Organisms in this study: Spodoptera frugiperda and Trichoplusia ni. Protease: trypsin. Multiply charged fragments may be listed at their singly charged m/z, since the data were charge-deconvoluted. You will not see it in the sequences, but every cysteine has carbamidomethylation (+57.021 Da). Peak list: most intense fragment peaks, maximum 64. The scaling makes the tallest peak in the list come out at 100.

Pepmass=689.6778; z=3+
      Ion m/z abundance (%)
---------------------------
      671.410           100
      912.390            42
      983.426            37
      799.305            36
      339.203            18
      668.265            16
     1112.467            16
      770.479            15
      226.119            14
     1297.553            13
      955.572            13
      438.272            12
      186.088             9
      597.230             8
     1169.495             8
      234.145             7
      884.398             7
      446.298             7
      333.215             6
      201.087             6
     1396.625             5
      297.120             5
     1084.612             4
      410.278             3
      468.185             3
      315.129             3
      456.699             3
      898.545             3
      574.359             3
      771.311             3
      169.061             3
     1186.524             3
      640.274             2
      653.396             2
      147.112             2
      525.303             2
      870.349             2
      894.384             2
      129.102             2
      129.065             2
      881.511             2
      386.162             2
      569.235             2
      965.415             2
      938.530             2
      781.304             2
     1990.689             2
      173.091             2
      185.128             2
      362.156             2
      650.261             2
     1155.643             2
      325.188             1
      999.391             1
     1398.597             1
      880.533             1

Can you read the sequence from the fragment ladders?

Precursor m/z 689.6778, charge 3+, neutral mass 2066.012 Da.

y-ion ladder, read starting at the C-terminus, from H2O plus a proton (19.018):
y1 147.112: +128.094 = K
y2 234.145: +87.033 = S
y3 333.215: +99.070 = V
y4 446.298: +113.083 = L/I
y5 574.359: +128.061 = Q
y6 671.410: +97.051 = P
y7 770.479: +99.069 = V
y8 898.545: +128.066 = Q
y9 955.572: +57.027 = G
y10 1084.612: +129.040 = E
y11 1155.643: +71.031 = A
From the final y ion to the whole peptide (MH+): 911.38 = an unassigned stretch

The b series goes from the N-terminus, and its starting value is a proton (1.007):
b? 468.185: +467.178 = an unassigned stretch
b? 597.230: +129.045 = E
b? 668.265: +71.035 = A
b? 799.305: +131.040 = M
b? 912.390: +113.085 = L/I
b? 983.426: +71.036 = A
b? 1112.467: +129.041 = E
b? 1169.495: +57.028 = G
b? 1297.553: +128.058 = Q
b? 1396.625: +99.072 = V

What the steps support is [467.178]EAMLAEGQVPQLVSK; they leave the rest open. Each L may be isoleucine.

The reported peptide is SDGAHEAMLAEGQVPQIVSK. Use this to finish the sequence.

SDGAH accounts for the 467.178 gap (calc. 467.176).
The whole peptide comes to 2066.010 Da, against 2066.012 measured.

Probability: 99%
Peak assignments: 671.410 [y6] | 912.390 [b9] | 983.426 [b10] | 799.305 [b8] | 339.203 [internal-PQI] | 668.265 [b7] | 1112.467 [b11] | 770.479 [y7] | 226.119 [internal-PQ] | 1297.553 [b13] | 955.572 [y9] | 438.272 [internal-VPQI] | 186.088 [internal-GQ] | 597.230 [b6] | 1169.495 [b12] | 234.145 [y2] | 884.398 [a9] | 446.298 [y4] | 333.215 [y3] | 201.087 [internal-EA] | 1396.625 [b14] | 297.120 [internal-EGQ-18] | 1084.612 [y10] | 468.185 [b5] | 315.129 [internal-EGQ] | 456.699 [b9^2] | 898.545 [y8] | 574.359 [y5] | 771.311 [a8] | 640.274 [b13-18^2] | 653.396 [y6-18] | 147.112 [y1] | 525.303 [internal-PQIVS] | 894.384 [b9-18] | 129.102 [y1-18] | 129.065 [internal-GA] | 881.511 [y8-17] | 569.235 [a6] | 965.415 [b10-18] | 938.530 [y9-17] | 781.304 [b8-18] | 173.091 [internal-EA-28] | 185.128 [internal-LA] | 650.261 [b7-18] | 1155.643 [y11] | 325.188 [internal-QVP] | 880.533 [y8-18]